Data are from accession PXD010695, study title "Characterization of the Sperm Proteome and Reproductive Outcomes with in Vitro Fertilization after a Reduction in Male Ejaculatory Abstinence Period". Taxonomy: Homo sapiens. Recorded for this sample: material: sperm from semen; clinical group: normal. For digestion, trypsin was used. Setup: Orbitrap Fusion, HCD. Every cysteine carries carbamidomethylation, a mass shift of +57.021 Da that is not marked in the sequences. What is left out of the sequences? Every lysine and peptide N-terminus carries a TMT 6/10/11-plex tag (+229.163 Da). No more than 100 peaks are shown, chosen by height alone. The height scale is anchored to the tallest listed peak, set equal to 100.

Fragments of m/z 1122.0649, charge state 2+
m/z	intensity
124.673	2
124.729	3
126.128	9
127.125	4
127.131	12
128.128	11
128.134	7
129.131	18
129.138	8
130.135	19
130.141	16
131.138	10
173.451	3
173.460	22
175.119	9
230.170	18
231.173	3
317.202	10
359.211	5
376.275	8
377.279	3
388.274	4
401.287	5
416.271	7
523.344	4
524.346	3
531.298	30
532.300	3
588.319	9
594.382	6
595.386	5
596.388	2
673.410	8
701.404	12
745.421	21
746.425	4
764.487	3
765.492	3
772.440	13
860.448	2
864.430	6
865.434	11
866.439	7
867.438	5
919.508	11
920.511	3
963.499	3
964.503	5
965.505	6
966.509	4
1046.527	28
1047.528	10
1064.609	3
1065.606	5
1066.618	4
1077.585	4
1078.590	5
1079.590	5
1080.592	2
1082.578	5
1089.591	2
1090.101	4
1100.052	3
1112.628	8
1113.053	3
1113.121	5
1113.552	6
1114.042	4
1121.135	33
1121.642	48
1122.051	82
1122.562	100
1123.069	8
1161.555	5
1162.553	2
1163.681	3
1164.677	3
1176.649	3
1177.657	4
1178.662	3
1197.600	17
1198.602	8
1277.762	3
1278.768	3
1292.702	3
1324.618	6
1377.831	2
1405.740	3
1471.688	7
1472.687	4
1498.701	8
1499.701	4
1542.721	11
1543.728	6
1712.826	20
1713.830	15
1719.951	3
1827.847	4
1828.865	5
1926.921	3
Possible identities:
1. SVN[Deamidated]GLAFYDWDNTELIR, probability 0.99
Modified residues: deamidation on N3
Backbone bonds with an ion: 13 of 16
From protein: Coatomer subunit beta' (COPB2, P35606)
Protein positions: 443-459
Neutral mass: 2242.115 Da
Residues whose order the peaks leave open: N12-E14
Identified fragments: b3 (531.298) | y8 (1046.527) | y6 (745.421) | y14 (1712.826) | reporter (130.135) | whole tag (230.170) | reporter (129.131) | b9 (1197.600) | reporter (130.141) | y14 13C (1713.830) | b6 (772.440) | b5 (701.404) | reporter (127.131) | y12 (1542.721) | reporter (128.128) | b7 (919.508) | reporter (131.138) | y8 13C (1047.528) | b1 (317.202) | reporter (126.128) | b4 (588.319) | y1 (175.119) | reporter (129.138) | b9 13C (1198.602) | b11 (1498.701) | a5 (673.410) | b2 (416.271) | y11 (1471.688) | reporter (128.134) | parent-NH3++ (1113.552) | y10 (1324.618) | y12 13C (1543.728) | y15 13C (1828.865) | y9 (1161.555) | b8 (1082.578) | y3 (401.287) | b11 13C (1499.701) | y6 13C (746.425) | y11 13C (1472.687) | reporter (127.125) | y15 (1827.847) | a2 (388.274) | parent-H2O++ (1113.053) | b3 13C (532.300) | whole tag 13C (231.173) | b7 13C (920.511) | y16 (1926.921) | y9 13C (1162.553) | y7 (860.448)